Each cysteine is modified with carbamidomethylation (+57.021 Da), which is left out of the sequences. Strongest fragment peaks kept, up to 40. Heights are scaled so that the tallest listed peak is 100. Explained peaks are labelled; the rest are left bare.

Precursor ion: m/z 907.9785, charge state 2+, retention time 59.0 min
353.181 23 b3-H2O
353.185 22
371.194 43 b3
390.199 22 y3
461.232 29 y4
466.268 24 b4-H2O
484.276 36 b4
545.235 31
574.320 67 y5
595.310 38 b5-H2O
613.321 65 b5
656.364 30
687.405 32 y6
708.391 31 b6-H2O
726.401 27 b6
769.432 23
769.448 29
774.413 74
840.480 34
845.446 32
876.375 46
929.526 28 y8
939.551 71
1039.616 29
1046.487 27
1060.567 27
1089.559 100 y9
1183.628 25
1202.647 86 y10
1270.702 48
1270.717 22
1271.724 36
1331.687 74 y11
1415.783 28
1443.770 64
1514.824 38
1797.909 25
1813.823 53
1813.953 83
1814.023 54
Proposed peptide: EQLLEICELILAENK (secure)
Modifications: only the fixed ones; Formula: C79H135N19O27S; Theoretical neutral mass: 1813.9496 Da; Precursor mass error: -3.9 ppm; Matched intensity: 43%; Protein's organism: Chryseobacterium nematophagum; Observed mass: 1813.942 Da; Order taken from the database: E1-L3, E8-L9, E13-K15
Probably mixed in: ADNPFPLPVDQIVFDK, charge 2, m/z 907.98; its peaks: b5 at 545.235; y9 at 1060.567; y11 at 1270.702; y13 at 1514.824

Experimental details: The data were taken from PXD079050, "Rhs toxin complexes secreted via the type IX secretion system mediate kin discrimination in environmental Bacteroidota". Organism(s): Chryseobacterium nematophagum. The digesting enzyme was trypsin. Spectra from timsTOF HT.